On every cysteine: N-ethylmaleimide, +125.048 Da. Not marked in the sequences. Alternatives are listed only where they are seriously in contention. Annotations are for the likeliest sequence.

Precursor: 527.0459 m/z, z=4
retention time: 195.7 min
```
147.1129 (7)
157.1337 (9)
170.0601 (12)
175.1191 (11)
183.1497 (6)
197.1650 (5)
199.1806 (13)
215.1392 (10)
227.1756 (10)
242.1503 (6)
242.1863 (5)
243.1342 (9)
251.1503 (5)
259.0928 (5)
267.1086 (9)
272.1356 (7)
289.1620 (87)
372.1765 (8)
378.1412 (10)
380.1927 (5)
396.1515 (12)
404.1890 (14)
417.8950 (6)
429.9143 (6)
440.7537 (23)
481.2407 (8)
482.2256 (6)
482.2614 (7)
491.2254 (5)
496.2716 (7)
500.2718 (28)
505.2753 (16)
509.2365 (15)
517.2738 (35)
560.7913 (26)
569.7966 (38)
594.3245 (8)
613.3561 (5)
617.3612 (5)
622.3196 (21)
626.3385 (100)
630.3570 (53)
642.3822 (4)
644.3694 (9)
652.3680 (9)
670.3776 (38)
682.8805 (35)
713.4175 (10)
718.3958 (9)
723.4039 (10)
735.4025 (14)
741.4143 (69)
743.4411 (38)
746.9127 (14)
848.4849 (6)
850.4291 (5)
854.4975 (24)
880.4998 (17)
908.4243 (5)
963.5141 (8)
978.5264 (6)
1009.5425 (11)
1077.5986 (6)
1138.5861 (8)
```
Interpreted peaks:
m/z 175.1191: y(1)
m/z 289.1620: y(2)
m/z 404.1890: y(3)
m/z 517.2738: y(4)
m/z 630.3570: y(5)
m/z 743.4411: y(6)
m/z 880.4998: y(7)
m/z 440.7537: y(7)^2
m/z 1009.5425: y(8)
m/z 505.2753: y(8)^2
m/z 1138.5861: y(9)
m/z 569.7966: y(9)^2
m/z 626.3385: y(10)^2
m/z 417.8950: y(10)^3
m/z 682.8805: y(11)^2
m/z 718.3958: y(12)^2
m/z 746.9127: y(13)^2
m/z 242.1863: b(2)
m/z 500.2718: b(4)
m/z 613.3561: b(5)
m/z 670.3776: b(6)
m/z 741.4143: b(7)
m/z 854.4975: b(8)
m/z 272.1356: y(2)-NH3
m/z 496.2716: y(8)-H2O^2
m/z 560.7913: y(9)-H2O^2
m/z 482.2614: b(4)-H2O
m/z 652.3680: b(6)-H2O
m/z 723.4039: b(7)-H2O
m/z 642.3822: a(6)
m/z 713.4175: a(7)
m/z 199.1806: internal-LL-CO
m/z 215.1392: internal-IE-CO
m/z 227.1756: internal-LL
m/z 242.1503: internal-LGA
m/z 243.1342: internal-IE
m/z 251.1503: internal-HL
m/z 259.0928: internal-EE
m/z 267.1086: internal-EH
m/z 372.1765: internal-IEE
m/z 378.1412: internal-EEH-H2O
m/z 380.1927: internal-EHL
m/z 396.1515: internal-EEH
m/z 509.2365: internal-LEEH
Peptide candidates: {"KIEELGALLEEHLILDNR": 0.99}
Mods: none; Molecular formula: C93H157N25O30; Precursor error: +0.8 ppm; Matched intensity: 85%; Protein match: Spectrin alpha chain (alpha-Spec, P13395); Protein positions: 2206-2223; Species: Drosophila melanogaster; Precursor neutral mass: 2104.154 Da

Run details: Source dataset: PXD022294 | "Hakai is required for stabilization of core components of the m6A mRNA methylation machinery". The sample under study is from Drosophila melanogaster. Sample conditions: strain: S2R+; material: cells; genotype: control knockdown (lacZ dsRNA). The proteins were cleaved with trypsin. Instrument: Q Exactive Plus (fragmentation by HCD).